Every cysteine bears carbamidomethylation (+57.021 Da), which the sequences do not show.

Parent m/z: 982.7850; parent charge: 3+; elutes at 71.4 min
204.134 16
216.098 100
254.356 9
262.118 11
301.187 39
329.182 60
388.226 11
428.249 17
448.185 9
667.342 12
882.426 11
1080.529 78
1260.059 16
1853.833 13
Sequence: SGALVANFDFAGTDENEQPTSGAGKYDGK, probability 90%
PTMs: none; Error: +0.6 ppm; Backbone bonds with an ion: 8 of 28; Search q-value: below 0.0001
Assignments:
204.134 16 = y2
216.098 100 = b3
254.356 9 = n/a
262.118 11 = int(NF)
301.187 39 = a4
329.182 60 = b4
388.226 11 = n/a
428.249 17 = b5
448.185 9 = int(ANFD)
667.342 12 = y6
882.426 11 = y9
1080.529 78 = y11
1260.059 16 = y24^2
1853.833 13 = y18

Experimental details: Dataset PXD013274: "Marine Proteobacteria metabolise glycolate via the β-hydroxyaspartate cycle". Species: Paracoccus denitrificans PD1222. Experimental condition: strain: PD1222; material: cells; time: mid-exponential phase; extract: SDS lysate, tryptic peptides (SP3). Enzyme: trypsin. The experiment used Q Exactive as its mass spectrometer.